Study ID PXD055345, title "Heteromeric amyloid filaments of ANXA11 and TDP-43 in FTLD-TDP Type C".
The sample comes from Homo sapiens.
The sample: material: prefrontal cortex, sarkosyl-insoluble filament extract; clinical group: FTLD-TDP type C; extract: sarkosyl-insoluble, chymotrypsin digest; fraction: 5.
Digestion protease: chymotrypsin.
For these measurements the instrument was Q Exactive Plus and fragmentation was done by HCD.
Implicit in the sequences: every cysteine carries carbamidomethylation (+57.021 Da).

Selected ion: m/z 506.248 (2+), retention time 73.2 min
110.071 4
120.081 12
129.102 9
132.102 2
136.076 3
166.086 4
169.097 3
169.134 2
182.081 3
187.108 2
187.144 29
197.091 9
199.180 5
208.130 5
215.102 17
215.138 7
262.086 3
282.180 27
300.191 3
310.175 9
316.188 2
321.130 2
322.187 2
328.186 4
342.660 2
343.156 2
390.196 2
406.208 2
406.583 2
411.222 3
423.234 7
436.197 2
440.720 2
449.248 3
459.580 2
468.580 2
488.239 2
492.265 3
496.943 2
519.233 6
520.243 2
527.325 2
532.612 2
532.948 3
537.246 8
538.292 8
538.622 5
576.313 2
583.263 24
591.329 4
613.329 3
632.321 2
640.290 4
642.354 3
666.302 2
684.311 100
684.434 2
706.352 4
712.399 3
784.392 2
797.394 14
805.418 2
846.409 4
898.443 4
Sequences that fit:
1. (ac)-ATITCTRF: 0.99
Mods: acetylation on the N-terminus
Monoisotopic mass: 1010.4855 Da
Matched intensity: 66%
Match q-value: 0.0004
Protein match: Calcium/calmodulin-dependent protein kinase type II subunit alpha (CAMK2A, Q9UQM7)
Location: 2-9
Neutral mass: 1010.481 Da
Interpreted peaks: 166.086 y1, 322.187 y2, 423.234 y3, 583.263 y4, 684.311 y5, 342.660 y5^2, 797.394 y6, 898.443 y7, 215.102 b2, 328.186 b3, 846.409 b7, 406.208 y3-17, 666.302 y5-18, 390.196 y6-18^2, 440.720 y7-18^2, 197.091 b2-18, 310.175 b3-18, 411.222 b4-18, 187.108 a2, 300.191 a3, 187.144 internal TI-28, 215.138 internal TI, 262.086 internal TC, 316.188 internal TIT, 519.233 internal TCTR, 120.081 immonium F